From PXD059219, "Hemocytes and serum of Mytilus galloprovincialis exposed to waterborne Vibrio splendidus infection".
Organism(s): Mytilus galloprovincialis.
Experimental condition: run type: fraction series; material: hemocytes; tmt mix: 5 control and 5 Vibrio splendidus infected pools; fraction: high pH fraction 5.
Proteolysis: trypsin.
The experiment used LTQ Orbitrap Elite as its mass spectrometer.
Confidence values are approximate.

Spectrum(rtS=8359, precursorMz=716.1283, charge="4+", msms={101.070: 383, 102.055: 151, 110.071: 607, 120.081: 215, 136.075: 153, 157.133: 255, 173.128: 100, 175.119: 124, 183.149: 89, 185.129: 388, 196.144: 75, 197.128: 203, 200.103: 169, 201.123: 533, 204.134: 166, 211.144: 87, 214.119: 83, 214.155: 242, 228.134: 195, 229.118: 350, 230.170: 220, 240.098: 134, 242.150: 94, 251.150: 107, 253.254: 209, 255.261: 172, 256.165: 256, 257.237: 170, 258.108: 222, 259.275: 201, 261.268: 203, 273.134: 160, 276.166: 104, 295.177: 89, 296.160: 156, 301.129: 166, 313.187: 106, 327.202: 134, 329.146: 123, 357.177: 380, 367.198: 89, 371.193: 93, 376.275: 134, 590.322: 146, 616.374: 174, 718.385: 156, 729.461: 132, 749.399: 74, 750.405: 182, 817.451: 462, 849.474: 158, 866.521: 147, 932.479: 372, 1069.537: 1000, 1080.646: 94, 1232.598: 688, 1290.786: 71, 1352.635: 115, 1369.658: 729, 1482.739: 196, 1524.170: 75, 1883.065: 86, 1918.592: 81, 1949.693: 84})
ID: VEQIAAIAQELNVLHYHDVQTVNTR
Probability correct: 99%
Close rivals: n/a
Modifications: none
Molecular formula: C125H201N37O40
Calculated mass: 2860.4832 Da
Precursor mass error: +0.3 ppm
From protein: Actinin alpha (MGAL_10B074205, A0A8B6H3U1)
Location: 261-285
Protein's organism: Mytilus galloprovincialis
Order taken from the database: V1-E2, I4-V13, T21-N23
Explained peaks:
ion	m/z
y1	175.119
y2	276.166
y5	590.322
y6	718.385
y7	817.451
y8	932.479
y9	1069.537
y10	1232.598
y11	1369.658
y12	1482.739
b2	229.118
b3	357.177
y11-NH3	1352.635
a2	201.123
internal IA-CO	157.133
internal IA	185.129
internal AQ	200.103
internal NV	214.119
internal QI-CO	214.155
internal LN	228.134
internal EQ-H2O	240.098
internal QI	242.150
internal LH	251.150
internal IAA	256.165
internal EQ	258.108
internal HY-CO	273.134
internal HY	301.129
internal QIA	313.187
internal LNV	327.202
internal AQE	329.146
internal EQI	371.193
immonium Q	101.070
immonium E	102.055
immonium H	110.071
immonium Y	136.075